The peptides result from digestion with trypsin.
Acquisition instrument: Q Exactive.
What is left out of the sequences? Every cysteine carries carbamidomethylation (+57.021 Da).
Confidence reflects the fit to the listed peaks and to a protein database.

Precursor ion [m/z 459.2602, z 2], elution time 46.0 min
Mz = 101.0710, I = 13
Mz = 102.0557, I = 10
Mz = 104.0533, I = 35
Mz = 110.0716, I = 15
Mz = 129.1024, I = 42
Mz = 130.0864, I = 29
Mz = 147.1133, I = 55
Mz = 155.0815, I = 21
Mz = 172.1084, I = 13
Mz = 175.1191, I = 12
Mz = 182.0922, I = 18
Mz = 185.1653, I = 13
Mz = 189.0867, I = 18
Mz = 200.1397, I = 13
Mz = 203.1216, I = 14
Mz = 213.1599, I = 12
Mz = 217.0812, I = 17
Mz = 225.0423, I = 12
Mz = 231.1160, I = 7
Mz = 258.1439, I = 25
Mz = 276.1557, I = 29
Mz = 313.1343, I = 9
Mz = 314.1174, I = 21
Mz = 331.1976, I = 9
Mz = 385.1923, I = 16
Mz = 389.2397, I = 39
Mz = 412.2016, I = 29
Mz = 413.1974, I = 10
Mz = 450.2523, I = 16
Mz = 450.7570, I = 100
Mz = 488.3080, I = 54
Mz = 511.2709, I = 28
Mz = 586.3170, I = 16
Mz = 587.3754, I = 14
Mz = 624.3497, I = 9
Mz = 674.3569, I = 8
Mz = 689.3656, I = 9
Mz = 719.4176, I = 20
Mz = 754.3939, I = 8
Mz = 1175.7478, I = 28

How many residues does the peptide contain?
Length: 8 residues.

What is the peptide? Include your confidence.
QAMVVLEK, 0.99

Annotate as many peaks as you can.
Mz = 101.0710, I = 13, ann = a1+
Mz = 102.0557, I = 10, ann = immonium E
Mz = 104.0533, I = 35, ann = immonium M
Mz = 110.0716, I = 15, ann = ?
Mz = 129.1024, I = 42, ann = y1-H2O+
Mz = 130.0864, I = 29, ann = y1-NH3+
Mz = 147.1133, I = 55, ann = y1+
Mz = 155.0815, I = 21, ann = ?
Mz = 172.1084, I = 13, ann = a2+
Mz = 175.1191, I = 12, ann = ?
Mz = 182.0922, I = 18, ann = b2-H2O+
Mz = 185.1653, I = 13, ann = int VL-CO
Mz = 189.0867, I = 18, ann = ?
Mz = 200.1397, I = 13, ann = ?
Mz = 203.1216, I = 14, ann = int MV-CO
Mz = 213.1599, I = 12, ann = int VL
Mz = 217.0812, I = 17, ann = ?
Mz = 225.0423, I = 12, ann = ?
Mz = 231.1160, I = 7, ann = int MV
Mz = 258.1439, I = 25, ann = y2-H2O+
Mz = 276.1557, I = 29, ann = y2+
Mz = 313.1343, I = 9, ann = b3-H2O+
Mz = 314.1174, I = 21, ann = b3-NH3+
Mz = 331.1976, I = 9, ann = ?
Mz = 385.1923, I = 16, ann = ?
Mz = 389.2397, I = 39, ann = y3+
Mz = 412.2016, I = 29, ann = b4-H2O+
Mz = 413.1974, I = 10, ann = ?
Mz = 450.2523, I = 16, ann = precursor-H2O++
Mz = 450.7570, I = 100, ann = ?
Mz = 488.3080, I = 54, ann = y4+
Mz = 511.2709, I = 28, ann = b5-H2O+
Mz = 586.3170, I = 16, ann = ?
Mz = 587.3754, I = 14, ann = y5+
Mz = 624.3497, I = 9, ann = b6-H2O+
Mz = 674.3569, I = 8, ann = ?
Mz = 689.3656, I = 9, ann = ?
Mz = 719.4176, I = 20, ann = ?
Mz = 754.3939, I = 8, ann = ?
Mz = 1175.7478, I = 28, ann = ?